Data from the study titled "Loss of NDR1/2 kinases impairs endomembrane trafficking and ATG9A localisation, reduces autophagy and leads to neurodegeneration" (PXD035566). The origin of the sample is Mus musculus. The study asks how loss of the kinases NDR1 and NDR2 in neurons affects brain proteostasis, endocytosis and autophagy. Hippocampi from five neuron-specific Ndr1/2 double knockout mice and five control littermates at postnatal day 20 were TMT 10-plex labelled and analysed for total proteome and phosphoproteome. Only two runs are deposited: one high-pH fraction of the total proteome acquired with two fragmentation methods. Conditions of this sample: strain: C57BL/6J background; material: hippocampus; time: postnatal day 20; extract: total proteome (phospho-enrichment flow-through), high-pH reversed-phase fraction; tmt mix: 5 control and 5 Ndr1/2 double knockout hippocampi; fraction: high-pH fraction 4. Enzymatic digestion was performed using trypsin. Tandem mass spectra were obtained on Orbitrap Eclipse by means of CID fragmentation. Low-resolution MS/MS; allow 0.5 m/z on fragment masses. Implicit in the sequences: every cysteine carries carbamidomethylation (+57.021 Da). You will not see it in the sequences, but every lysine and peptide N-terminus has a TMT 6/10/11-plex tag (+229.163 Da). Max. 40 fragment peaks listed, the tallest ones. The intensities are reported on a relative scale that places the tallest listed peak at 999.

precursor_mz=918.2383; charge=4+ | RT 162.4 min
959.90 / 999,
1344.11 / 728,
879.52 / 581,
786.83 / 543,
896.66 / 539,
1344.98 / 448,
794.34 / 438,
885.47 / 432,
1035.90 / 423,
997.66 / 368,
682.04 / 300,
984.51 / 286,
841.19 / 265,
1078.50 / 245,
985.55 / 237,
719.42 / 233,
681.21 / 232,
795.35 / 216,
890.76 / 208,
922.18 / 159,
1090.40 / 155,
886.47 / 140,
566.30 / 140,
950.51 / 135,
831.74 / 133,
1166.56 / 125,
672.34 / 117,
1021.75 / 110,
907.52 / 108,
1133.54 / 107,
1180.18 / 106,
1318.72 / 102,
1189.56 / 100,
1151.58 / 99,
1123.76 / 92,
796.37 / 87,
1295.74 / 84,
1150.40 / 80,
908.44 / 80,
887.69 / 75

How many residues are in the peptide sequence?
29 amino acid residues.

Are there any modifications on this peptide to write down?
Modifications to report: none.

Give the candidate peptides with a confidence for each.
* LNLGEEVPVIIHRDNIISDYDQIIDYVER: 99%

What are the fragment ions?
m/z 566.30: y4
m/z 681.21: y5
m/z 786.83: b19³⁺
m/z 794.34: y6
m/z 795.35: y6 iso1
m/z 879.52: b21³⁺
m/z 885.47: b6
m/z 886.47: b6 iso1
m/z 907.52: y7
m/z 908.44: y7 iso1
m/z 959.90: b23³⁺
m/z 984.51: b7
m/z 1021.75: b16²⁺
m/z 1035.90: b25³⁺
m/z 1078.50: b17²⁺
m/z 1123.76: y18-H2O²⁺
m/z 1133.54: y9-NH3
m/z 1150.40: y9
m/z 1180.18: y19-H2O²⁺
m/z 1189.56: y19²⁺
m/z 1344.11: y22²⁺

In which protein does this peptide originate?
Ganglioside-induced differentiation-associated protein 1-like 1 (Gdap1l1, Q8VE33), residues 95 to 123.

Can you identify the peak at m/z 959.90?
That's b23³⁺ at m/z 959.90, in other words the first 23 residues (LNLGEEVPVIIHRDNIISDYDQI), charge 3+.

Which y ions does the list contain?
y4, y5, y6, y7, y9, y19 and y22.

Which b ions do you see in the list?
b6, b7, b16, b17, b19, b21, b23 and b25.